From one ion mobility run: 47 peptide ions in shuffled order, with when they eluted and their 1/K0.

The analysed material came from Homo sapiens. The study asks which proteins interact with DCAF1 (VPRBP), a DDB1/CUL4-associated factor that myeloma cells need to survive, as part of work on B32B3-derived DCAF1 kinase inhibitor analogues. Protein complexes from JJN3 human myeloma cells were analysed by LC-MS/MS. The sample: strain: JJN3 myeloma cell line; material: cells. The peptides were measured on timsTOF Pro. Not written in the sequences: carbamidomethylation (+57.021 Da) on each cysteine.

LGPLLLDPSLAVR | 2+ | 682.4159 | 98.8 min | 0.972
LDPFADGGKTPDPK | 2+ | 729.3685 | 52.6 min | 0.963
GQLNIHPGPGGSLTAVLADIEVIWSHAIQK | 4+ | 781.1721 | 117.6 min | 0.940
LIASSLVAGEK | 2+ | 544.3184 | 57.5 min | 0.853
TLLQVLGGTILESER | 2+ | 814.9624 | 106.5 min | 1.054
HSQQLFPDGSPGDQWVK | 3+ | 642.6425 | 74.1 min | 0.817
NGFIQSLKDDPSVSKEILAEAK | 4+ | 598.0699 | 86.3 min | 0.885
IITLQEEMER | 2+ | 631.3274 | 67.4 min | 0.927
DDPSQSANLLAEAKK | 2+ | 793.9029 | 53.6 min | 1.030
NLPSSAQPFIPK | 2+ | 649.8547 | 69.5 min | 0.904
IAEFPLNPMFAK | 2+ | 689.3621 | 94.7 min | 0.971
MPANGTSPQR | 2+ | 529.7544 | 42.2 min | 0.841
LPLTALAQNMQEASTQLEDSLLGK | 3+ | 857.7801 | 116.8 min | 1.056
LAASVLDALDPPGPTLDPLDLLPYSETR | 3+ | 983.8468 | 116.0 min | 1.029
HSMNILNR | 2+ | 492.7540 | 37.8 min | 0.838
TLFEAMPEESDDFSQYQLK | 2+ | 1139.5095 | 96.9 min | 1.227
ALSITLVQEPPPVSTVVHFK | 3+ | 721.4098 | 96.3 min | 0.998
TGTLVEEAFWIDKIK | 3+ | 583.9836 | 96.6 min | 0.870
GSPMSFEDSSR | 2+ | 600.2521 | 47.1 min | 0.874
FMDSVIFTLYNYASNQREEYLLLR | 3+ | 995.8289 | 114.2 min | 1.022
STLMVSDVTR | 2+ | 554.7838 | 54.0 min | 0.868
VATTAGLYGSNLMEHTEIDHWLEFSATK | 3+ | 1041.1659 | 101.0 min | 1.177
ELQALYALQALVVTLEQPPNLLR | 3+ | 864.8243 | 119.0 min | 1.080
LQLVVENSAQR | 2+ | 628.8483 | 54.1 min | 0.938
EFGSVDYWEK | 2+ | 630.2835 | 73.6 min | 0.908
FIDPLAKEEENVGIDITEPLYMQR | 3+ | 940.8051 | 104.9 min | 0.994
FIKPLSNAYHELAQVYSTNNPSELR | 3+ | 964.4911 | 93.5 min | 1.066
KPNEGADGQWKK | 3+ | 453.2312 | 11.3 min | 0.751
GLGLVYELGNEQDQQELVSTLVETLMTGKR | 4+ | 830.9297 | 116.8 min | 0.954
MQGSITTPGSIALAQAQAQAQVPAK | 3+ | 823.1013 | 85.6 min | 1.051
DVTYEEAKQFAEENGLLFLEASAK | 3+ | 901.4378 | 107.4 min | 1.113
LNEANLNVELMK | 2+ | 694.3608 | 75.3 min | 0.960
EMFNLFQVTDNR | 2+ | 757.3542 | 96.5 min | 1.003
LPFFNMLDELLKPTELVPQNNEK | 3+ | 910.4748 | 115.6 min | 0.996
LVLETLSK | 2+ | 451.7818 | 58.7 min | 0.790
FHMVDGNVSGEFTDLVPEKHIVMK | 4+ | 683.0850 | 88.2 min | 0.903
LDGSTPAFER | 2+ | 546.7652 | 46.8 min | 0.844
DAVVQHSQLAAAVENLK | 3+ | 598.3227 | 76.3 min | 0.894
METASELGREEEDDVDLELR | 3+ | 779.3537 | 83.1 min | 0.916
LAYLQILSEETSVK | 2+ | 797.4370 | 96.6 min | 1.035
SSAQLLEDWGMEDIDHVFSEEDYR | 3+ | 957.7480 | 109.3 min | 0.993
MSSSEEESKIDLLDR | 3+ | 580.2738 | 62.8 min | 0.865
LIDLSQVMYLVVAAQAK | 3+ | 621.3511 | 115.8 min | 0.906
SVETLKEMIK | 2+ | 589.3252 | 56.7 min | 0.911
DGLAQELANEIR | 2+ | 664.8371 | 91.3 min | 0.958
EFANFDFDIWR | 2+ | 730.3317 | 106.3 min | 0.980
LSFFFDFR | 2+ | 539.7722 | 104.7 min | 0.867